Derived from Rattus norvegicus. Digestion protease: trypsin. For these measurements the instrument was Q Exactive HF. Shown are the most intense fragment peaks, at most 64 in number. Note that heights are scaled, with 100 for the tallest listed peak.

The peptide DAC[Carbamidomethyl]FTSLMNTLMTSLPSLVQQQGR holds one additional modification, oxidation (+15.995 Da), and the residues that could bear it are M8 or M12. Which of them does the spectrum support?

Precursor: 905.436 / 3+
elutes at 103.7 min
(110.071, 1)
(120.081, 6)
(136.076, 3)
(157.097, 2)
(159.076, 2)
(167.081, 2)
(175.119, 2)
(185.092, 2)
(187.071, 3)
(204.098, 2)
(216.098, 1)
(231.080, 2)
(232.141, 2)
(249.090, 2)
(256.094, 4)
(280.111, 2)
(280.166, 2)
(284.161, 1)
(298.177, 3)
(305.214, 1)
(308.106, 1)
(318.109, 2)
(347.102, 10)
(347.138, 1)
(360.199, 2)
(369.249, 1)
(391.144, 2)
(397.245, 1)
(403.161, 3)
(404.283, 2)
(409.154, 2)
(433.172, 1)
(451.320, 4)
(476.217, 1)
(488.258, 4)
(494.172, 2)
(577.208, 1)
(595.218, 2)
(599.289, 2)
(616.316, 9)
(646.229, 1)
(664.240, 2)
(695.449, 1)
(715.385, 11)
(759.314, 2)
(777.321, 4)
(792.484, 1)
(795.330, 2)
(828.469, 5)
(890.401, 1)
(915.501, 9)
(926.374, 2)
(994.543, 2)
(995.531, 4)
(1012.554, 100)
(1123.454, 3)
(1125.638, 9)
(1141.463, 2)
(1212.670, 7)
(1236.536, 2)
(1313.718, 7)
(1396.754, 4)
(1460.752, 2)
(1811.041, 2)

M12 bears the modification, and the peptide is DAC[Carbamidomethyl]FTSLMNTLM[Oxidation]TSLPSLVQQQGR. The site that agrees with b8 at 926.374, b10 at 1141.463 and y13 at 1460.752 is M12 and not M8.

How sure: confident, 99%
What each peak is:
- y9, 1012.55
- y6, 715.39
- b3, 347.10
- y8, 915.50
- y5, 616.32
- y10, 1125.64
- y11, 1212.67
- y12, 1313.72
- immonium F, 120.08
- y7, 828.47
- y9-NH3, 995.53
- y13-CH4SO, 1396.75
- b7-H2O, 777.32
- y4, 488.26
- SLP internal, 298.18
- b10-H2O, 1123.45
- b2, 187.07
- SLP-H2O internal, 280.17
- a2, 159.08
- PS internal, 185.09
- y13, 1460.75
- y3, 360.20
- y2, 232.14
- PS-H2O internal, 167.08
- M[Oxidation]T internal, 249.09
- b5, 595.22
- b6-H2O, 664.24
- y9-H2O, 994.54
- y1, 175.12
- C[Carbamidomethyl]F-CO internal, 280.11
- C[Carbamidomethyl]FT-H2O internal, 391.14
- y5-NH3, 599.29
- b4, 494.17
- PS-CO internal, 157.10
- b8, 926.37
- M[Oxidation]T-H2O internal, 231.08
- b11-H2O, 1236.54
- b7, 795.33
- b10, 1141.46
- C[Carbamidomethyl]FT internal, 409.15
- PSLV internal, 397.25
- NT internal, 216.10
- C[Carbamidomethyl]F internal, 308.11
- b5-H2O, 577.21
- NTLM[Oxidation] internal, 476.22
- MNT internal, 347.14